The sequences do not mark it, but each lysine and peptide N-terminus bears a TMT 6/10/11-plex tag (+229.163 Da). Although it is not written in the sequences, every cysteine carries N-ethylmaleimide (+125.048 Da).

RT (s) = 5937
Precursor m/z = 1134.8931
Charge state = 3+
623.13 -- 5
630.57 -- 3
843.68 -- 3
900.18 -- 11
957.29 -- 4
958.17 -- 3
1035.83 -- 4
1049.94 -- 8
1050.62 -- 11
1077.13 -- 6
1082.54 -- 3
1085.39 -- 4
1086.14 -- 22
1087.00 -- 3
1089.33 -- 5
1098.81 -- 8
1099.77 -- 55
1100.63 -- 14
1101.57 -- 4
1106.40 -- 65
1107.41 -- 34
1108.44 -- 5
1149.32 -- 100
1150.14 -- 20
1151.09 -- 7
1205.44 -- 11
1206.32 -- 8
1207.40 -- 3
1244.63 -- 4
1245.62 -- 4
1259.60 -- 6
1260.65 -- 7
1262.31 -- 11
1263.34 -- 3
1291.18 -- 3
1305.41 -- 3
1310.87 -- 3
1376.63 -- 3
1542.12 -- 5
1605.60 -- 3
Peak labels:
1106.40,y12+
1205.44,y13+ +V
1259.60,b6+
630.57,b6++
900.18,b11++
1049.94,b13++ +NW
1099.77,b14++ +V
1149.32,b15++ +V
1262.31,b17++ +PE
1089.33,y12-NH3+
1107.41,y12+ isotope
1206.32,y13+ isotope
Putative peptide: TCDIKDPSQNINWVVPEGGGGPAYNGM - highly likely, 90%
Modifications: only the fixed ones
Chemical formula: C143[13C]8H230N36[15N]2O47S2
Calculated mass: 3401.6426 Da
Matched intensity: 65%
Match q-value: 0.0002
Organism: Mus musculus
Measured neutral mass: 3401.657 Da

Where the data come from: Organism of origin: Mus musculus. Protease used: trypsin. Precursors were fragmented using CID; instrument: LTQ Orbitrap Velos. Fragment m/z values are accurate only to about 0.5.